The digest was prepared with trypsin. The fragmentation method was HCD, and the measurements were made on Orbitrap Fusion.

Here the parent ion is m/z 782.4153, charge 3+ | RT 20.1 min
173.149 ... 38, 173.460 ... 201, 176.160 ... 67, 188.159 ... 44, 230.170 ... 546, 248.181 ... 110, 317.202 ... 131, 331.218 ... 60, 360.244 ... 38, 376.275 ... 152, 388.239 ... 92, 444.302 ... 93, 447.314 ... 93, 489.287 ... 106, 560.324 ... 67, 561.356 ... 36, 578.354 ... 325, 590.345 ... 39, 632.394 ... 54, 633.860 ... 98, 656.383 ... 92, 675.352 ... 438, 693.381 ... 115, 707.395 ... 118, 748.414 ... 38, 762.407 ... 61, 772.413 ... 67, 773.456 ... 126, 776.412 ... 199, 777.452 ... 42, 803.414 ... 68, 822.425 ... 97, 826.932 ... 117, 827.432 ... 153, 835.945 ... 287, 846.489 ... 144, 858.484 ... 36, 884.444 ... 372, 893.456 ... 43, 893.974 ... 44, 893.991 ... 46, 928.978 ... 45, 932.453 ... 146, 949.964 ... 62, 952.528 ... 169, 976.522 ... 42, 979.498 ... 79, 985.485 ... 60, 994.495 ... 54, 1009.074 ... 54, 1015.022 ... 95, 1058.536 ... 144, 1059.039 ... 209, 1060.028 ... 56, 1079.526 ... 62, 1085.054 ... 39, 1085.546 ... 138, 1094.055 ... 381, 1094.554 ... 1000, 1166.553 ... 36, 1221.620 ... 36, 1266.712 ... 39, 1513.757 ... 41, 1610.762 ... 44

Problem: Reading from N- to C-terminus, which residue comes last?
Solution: Residue: lysine (K).

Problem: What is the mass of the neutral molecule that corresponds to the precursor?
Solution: Result 2344.224 Da; calc: (m/z − 1.00728) × 3.

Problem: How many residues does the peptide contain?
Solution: Number of residues: 15.

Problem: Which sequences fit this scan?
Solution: [TMT6plex]-SATADQEFSK[TMT6plex]EDMAK[TMT6plex] (very high, 99%)

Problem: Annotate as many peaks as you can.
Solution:
cleaved tag	230.17
b5	675.35
b12 2+	884.44
y3	578.35
y10 2+	835.95
p-H2O 3+	776.41
y10-NH3 2+	827.43
y1	376.28
b7	932.45
b1	317.20
y8 2+	707.40
b11 2+	826.93
y4	693.38
b3	489.29
y7 2+	633.86
y5	822.43
y14 2+	1015.02
y2	447.31
b2	388.24
y13 2+	979.50
b6	803.41
b4	560.32
b13 2+	949.96
b8	1079.53
b10 2+	762.41
b14 2+	985.49
y12 2+	928.98
y11 2+	893.46
y7	1266.71
y6 2+	590.35
a2	360.24
b9	1166.55

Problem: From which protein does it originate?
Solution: 4'-phosphopantetheine phosphatase (PANK4, Q9NVE7), residues 279 to 293.

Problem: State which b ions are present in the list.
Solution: b1, b2, b3, b4, b5, b6, b7, b8, b9, b10, b11, b12, b13 and b14.

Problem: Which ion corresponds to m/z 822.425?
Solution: That peak, m/z 822.425, is y5: the last 5 residues (EDMAK), charge 1+.